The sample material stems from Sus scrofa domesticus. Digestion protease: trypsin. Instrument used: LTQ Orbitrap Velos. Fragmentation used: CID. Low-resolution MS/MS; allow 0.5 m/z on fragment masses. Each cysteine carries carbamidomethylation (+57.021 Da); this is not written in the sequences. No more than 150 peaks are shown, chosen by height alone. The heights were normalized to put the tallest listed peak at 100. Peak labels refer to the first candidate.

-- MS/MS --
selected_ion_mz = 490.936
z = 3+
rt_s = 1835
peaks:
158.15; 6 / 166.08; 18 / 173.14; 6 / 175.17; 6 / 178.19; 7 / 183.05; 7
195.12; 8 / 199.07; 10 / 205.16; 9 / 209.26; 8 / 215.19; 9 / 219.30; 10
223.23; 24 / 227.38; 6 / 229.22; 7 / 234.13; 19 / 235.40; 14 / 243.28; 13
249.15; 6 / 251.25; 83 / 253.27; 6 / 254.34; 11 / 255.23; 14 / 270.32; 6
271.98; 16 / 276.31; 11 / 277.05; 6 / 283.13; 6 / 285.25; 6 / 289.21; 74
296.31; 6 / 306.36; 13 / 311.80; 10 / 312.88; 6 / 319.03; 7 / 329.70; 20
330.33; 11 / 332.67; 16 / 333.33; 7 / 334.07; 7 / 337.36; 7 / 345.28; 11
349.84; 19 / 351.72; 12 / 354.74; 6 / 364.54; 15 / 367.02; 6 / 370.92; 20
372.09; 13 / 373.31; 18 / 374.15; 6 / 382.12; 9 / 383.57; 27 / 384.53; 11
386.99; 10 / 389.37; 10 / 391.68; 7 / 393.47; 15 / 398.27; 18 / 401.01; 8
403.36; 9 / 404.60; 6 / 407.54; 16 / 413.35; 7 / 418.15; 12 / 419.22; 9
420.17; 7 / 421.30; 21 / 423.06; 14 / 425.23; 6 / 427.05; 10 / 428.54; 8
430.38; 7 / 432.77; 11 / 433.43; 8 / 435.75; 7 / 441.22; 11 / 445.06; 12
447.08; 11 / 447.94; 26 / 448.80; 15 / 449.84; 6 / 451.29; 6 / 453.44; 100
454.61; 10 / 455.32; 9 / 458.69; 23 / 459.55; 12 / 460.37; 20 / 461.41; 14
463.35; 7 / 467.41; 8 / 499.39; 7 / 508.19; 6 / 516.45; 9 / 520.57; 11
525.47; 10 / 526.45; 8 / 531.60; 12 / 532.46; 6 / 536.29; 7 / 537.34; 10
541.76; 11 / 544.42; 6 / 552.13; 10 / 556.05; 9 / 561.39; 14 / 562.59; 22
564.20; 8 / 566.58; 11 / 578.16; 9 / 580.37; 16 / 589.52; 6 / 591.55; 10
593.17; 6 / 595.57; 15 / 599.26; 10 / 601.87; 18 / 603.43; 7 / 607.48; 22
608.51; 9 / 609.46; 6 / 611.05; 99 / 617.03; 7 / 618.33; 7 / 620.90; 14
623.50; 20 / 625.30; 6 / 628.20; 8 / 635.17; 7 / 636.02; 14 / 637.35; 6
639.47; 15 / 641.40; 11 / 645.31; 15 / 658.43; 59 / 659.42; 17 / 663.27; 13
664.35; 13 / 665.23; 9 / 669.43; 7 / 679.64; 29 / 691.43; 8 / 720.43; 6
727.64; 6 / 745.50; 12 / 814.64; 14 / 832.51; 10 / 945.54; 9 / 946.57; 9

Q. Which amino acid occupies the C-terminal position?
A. Lysine, written K.

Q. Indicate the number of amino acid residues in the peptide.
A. 13 residues.

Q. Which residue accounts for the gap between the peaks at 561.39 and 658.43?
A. Difference 97.04, in line with proline (P) (residue mass 97.05).

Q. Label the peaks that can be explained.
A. a2 at 223.23; b2 at 251.25; y2 at 276.31; y3 at 373.31; y3 isotope at 374.15; b3 at 398.27; y12^3+ at 453.44; y4 at 460.37; y10^2+ at 537.34; y5 at 561.39; y11^2+ at 611.05; b5 at 639.47; y6 at 658.43; y6 isotope at 659.42; y12^2+ at 679.64; y7 at 745.50; y8 at 832.51; y9 at 945.54

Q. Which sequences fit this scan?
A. IHFKLSSPTSPEK (confidence 99%)

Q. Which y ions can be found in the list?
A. y2, y3, y4, y5, y6, y7, y8, y9, y10, y11 and y12.

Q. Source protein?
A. Spermatogenesis associated 32 (A0A8D1KCP9), residues 326 to 338; it is shared, with other genes numbering 7.